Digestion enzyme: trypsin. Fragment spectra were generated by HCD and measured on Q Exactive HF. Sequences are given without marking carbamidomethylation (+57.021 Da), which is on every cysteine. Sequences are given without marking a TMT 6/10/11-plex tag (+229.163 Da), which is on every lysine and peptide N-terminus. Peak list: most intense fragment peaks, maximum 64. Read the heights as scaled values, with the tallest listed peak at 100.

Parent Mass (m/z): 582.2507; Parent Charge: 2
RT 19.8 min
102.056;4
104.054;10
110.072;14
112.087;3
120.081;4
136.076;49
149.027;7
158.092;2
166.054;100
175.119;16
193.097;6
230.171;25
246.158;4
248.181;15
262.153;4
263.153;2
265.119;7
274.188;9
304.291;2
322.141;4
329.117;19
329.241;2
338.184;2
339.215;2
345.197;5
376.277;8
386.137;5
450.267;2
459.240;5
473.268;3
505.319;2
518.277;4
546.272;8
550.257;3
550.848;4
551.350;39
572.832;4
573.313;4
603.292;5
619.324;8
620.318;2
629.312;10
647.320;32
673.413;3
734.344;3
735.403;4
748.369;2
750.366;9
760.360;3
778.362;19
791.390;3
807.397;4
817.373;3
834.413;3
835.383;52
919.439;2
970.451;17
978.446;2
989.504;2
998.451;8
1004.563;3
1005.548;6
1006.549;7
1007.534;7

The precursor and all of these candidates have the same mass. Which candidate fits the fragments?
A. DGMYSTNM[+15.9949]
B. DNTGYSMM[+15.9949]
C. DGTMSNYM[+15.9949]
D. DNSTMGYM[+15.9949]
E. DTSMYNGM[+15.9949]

The peptide is DNSTMGYM[+15.9949] (D).

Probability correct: 99%
Peak identities:
166.054: y1
835.383: b6
136.076: immonium Y
647.320: b4
230.171: intact tag
329.117: y2
778.362: b5
970.451: a7
629.312: b4-H2O
104.054: immonium M
750.366: a5
546.272: b3
998.451: b7
619.324: a4
265.119: y2-CH4SO
459.240: b2
386.137: y3
345.197: b1
102.056: y1-CH4SO
322.141: y3-CH4SO
518.277: a3
817.373: b6-H2O